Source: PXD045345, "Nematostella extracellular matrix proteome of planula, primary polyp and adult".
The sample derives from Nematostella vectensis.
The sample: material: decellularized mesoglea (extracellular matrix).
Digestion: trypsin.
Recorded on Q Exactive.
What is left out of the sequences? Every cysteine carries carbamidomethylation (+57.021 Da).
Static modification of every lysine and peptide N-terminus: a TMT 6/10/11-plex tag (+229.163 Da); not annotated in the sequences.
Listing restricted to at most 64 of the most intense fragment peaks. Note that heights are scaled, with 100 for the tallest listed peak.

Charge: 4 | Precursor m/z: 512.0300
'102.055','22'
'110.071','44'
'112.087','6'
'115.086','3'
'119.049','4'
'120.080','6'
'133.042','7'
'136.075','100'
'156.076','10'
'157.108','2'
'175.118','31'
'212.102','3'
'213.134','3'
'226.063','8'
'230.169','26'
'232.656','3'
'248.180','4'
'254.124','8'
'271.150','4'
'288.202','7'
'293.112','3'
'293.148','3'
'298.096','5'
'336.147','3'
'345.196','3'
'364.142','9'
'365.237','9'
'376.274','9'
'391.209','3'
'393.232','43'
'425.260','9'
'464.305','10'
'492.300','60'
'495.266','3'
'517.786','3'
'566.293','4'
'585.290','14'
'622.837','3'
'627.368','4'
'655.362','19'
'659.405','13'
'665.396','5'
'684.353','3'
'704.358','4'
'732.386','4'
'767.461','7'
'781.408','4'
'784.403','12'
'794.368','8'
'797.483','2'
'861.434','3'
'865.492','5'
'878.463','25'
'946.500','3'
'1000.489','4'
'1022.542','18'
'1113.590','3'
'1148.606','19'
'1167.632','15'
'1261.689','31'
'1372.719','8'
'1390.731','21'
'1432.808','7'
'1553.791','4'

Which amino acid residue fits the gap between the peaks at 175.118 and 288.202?
The gap equals 113.084 and corresponds to leucine or isoleucine (L/I), which has a residue mass of 113.084.

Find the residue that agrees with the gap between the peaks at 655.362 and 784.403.
Observed 129.041, residue mass 129.043, matched to glutamate (E).

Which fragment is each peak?
136.075 [immonium Y], 492.300 [b2], 110.071 [immonium H], 393.232 [b1], 175.118 [y1], 1261.689 [y10], 230.169 [tag ion], 878.463 [y7], 102.055 [immonium E], 1390.731 [y11], 1148.606 [y9], 655.362 [b3], 1167.632 [b7], 585.290 [y4], 784.403 [b4], 464.305 [a2], 425.260 [y3], 365.237 [a1], 1372.719 [y11-H2O], 288.202 [y2], 133.042 [immonium C(cam)], 112.087 [immonium R-NH3], 298.096 [internal CH], 1553.791 [y12], 566.293 [y9-NH3 2+], 271.150 [internal NR], 627.368 [a3], 781.408 [y6], 213.134 [y3 2+], 684.353 [y5], 861.434 [y7-NH3], 293.112 [internal YE], 293.148 [y4 2+], 622.837 [y10-NH3 2+], 517.786 [y8 2+], 391.209 [y6 2+], 157.108 [y1-H2O]

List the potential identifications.
YVYELNRPPVCHLR - 0.99

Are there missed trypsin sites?
Zero.

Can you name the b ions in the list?
b1, b2, b3, b4 and b7.

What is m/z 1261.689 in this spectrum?
That's y10 at m/z 1261.689, in other words the last 10 residues (LNRPPVCHLR), charge 1+.

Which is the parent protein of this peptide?
EGF-like domain-containing protein (NEMVEDRAFT_v1g197208, A7RHH9), residues 59 to 72.